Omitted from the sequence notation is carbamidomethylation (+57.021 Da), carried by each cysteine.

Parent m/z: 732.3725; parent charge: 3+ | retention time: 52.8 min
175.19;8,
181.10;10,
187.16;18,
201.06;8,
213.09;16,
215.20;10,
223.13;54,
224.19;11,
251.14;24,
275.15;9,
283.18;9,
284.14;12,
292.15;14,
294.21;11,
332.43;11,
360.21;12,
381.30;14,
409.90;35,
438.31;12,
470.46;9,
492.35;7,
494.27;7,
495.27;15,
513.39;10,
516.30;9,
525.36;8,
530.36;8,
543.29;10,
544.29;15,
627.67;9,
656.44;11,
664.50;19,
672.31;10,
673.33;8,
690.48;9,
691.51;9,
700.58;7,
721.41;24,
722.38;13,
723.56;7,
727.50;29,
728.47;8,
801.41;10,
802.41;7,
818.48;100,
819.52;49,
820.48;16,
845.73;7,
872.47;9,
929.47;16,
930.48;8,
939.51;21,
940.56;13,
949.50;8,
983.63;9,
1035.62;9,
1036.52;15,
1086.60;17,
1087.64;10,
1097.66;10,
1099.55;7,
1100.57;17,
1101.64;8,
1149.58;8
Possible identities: {"TLAKELAPDFYQPGPEYQK": "confident, 99%"}
Modifications: none | Molecular formula: C102H151N23O31 | Calculated mass: 2194.0946 Da | Intensity explained: 49% | Cleavages seen: 11 of 18 | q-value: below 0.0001 | From protein: Junctophilin-2 (Jph2, Q9ET78)
Fragment annotation:
175.19;8 "?",
181.10;10 "?",
187.16;18 "a2",
201.06;8 "?",
213.09;16 "?",
215.20;10 "b2",
223.13;54 "?",
224.19;11 "?",
251.14;24 "?",
275.15;9 "y2",
283.18;9 "?",
284.14;12 "?",
292.15;14 "?",
294.21;11 "?",
332.43;11 "?",
360.21;12 "?",
381.30;14 "?",
409.90;35 "y7++",
438.31;12 "y3",
470.46;9 "b9++",
492.35;7 "?",
494.27;7 "?",
495.27;15 "?",
513.39;10 "?",
516.30;9 "?",
525.36;8 "b5-H2O",
530.36;8 "?",
543.29;10 "b5",
544.29;15 "?",
627.67;9 "?",
656.44;11 "b6",
664.50;19 "y5",
672.31;10 "?",
673.33;8 "?",
690.48;9 "?",
691.51;9 "?",
700.58;7 "?",
721.41;24 "y6",
722.38;13 "y6 isotope",
723.56;7 "?",
727.50;29 "b7",
728.47;8 "b7 isotope",
801.41;10 "y7-NH3",
802.41;7 "?",
818.48;100 "y7",
819.52;49 "y7 isotope",
820.48;16 "?",
845.73;7 "?",
872.47;9 "?",
929.47;16 "y8-NH3",
930.48;8 "y8-NH3 isotope",
939.51;21 "b9",
940.56;13 "b9 isotope",
949.50;8 "?",
983.63;9 "?",
1035.62;9 "?",
1036.52;15 "?",
1086.60;17 "b10",
1087.64;10 "b10 isotope",
1097.66;10 "?",
1099.55;7 "?",
1100.57;17 "?",
1101.64;8 "?",
1149.58;8 "?"

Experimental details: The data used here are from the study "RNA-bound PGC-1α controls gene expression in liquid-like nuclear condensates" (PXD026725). The sample was taken from Mus musculus. The proteins underwent trypsin digestion. The fragment scans are low resolution (about ±0.5 m/z).